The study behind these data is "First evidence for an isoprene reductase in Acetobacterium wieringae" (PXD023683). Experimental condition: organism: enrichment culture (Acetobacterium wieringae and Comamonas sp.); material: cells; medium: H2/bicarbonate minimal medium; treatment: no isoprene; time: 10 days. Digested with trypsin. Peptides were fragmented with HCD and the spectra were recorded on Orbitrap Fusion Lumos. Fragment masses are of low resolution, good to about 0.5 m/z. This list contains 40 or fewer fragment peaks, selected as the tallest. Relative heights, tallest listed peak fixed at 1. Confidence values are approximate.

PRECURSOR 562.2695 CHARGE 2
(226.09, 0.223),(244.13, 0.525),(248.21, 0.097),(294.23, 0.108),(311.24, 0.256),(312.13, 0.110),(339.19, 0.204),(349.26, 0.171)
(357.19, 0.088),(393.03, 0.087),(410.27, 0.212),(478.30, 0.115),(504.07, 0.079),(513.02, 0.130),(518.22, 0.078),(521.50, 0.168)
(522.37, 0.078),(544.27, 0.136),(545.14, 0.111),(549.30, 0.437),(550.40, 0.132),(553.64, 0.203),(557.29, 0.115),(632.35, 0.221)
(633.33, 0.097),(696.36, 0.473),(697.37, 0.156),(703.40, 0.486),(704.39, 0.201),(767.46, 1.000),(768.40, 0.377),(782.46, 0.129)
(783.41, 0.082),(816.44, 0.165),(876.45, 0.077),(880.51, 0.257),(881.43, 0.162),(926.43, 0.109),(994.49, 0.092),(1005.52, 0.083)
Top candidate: ENIAM[Oxidation]AETTK
Est. probability: 0.99
Elemental formula: C45H78N12O19S
Intensity explained: 61%
Cleavages seen: 8 of 9
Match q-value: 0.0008
Neutral mass: 1122.524 Da
Residues the ladder does not order: T9-K10
Annotation: 226.09 (b2-H2O), 244.13 (b2), 248.21 (y2), 339.19 (b3-H2O), 349.26 (y3), 357.19 (b3), 410.27 (b4-H2O), 478.30 (y4), 549.30 (y5), 550.40 (y5 13C), 557.29 (b5-H2O), 696.36 (y6), 697.37 (y6 13C), 767.46 (y7), 768.40 (y7 13C), 876.45 (b8), 880.51 (y8), 881.43 (y8 13C), 994.49 (y9)